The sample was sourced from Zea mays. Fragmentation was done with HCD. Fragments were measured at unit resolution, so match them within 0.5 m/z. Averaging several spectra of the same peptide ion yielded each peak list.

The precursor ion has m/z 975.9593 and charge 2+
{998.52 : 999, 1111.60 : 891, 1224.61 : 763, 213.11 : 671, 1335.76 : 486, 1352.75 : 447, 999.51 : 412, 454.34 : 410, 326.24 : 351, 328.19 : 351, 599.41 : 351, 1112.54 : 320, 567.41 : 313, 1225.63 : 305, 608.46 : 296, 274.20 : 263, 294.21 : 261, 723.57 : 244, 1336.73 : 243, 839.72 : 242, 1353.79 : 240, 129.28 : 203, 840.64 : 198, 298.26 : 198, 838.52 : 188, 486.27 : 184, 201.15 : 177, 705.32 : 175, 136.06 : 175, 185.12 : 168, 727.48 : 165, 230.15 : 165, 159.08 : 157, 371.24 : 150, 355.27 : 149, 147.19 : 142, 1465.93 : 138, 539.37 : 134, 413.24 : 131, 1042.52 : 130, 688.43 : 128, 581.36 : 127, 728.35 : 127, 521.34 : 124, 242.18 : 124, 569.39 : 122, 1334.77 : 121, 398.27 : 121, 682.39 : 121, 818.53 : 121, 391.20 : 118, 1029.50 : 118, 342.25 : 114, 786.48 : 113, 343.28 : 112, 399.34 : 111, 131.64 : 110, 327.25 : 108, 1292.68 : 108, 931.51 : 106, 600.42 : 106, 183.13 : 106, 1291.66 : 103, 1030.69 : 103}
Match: SADPDIQLIC(cam)DDSNIFK, 99%
Modified residues: carbamidomethylation on C10
Monoisotopic mass: 1949.9041 Da
Bonds covered: 14 of 16
Order taken from the database: S1-A2, N14-I15
What each peak is: {"129.28": "y1-H2O", "147.19": "y1", "159.08": "b2", "274.20": "b3", "294.21": "y2", "371.24": "b4", "486.27": "b5", "521.34": "y4", "581.36": "b6-H2O", "599.41": "b6", "600.42": "b6 isotope", "608.46": "y5", "723.57": "y6", "727.48": "b7", "838.52": "y7", "839.72": "y14++", "998.52": "y8", "999.51": "y8 isotope", "1111.60": "y9", "1112.54": "y9 isotope", "1224.61": "y10", "1225.63": "y10 isotope", "1334.77": "y11-H2O", "1335.76": "y11-NH3", "1336.73": "y11-NH3 isotope", "1352.75": "y11", "1353.79": "y11 isotope", "1465.93": "y12"}